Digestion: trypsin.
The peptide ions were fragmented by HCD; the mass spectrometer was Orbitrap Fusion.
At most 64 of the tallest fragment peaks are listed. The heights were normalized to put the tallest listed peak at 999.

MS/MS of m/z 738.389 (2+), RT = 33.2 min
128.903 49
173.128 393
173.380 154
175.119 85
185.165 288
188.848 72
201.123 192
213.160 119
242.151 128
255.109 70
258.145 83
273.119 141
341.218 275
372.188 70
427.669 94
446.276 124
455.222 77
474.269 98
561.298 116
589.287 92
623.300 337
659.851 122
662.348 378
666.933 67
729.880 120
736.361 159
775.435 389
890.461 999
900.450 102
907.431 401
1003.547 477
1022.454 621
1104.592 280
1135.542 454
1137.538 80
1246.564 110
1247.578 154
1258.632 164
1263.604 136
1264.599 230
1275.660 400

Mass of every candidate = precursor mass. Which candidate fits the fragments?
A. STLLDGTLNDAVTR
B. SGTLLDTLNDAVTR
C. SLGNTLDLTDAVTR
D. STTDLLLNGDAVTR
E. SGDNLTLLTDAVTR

C, peptide SLGNTLDLTDAVTR. Matches (b and y ions) = 3 for A, 3 for B, 12 for C, 3 for D and 5 for E.

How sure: confident, 99%
Peaks accounted for:
175.119 → y1
446.276 → y4
561.298 → y5
662.348 → y6
775.435 → y7
890.461 → y8
1003.547 → y9
1104.592 → y10
1275.660 → y12
201.123 → b2
258.145 → b3
372.188 → b4
1258.632 → y12-NH3
455.222 → b5-H2O
173.128 → a2
729.880 → p-NH3++
255.109 → GNT-H2O internal
273.119 → GNT internal
Apparently also in the isolation window: VIQIDGNFDEGLR (2+, m/z 738.38): b2 213.160, b3 341.218, y4 474.269, y6 736.361, y8 907.431, y9 1022.454, y10 1135.542, y11 1263.604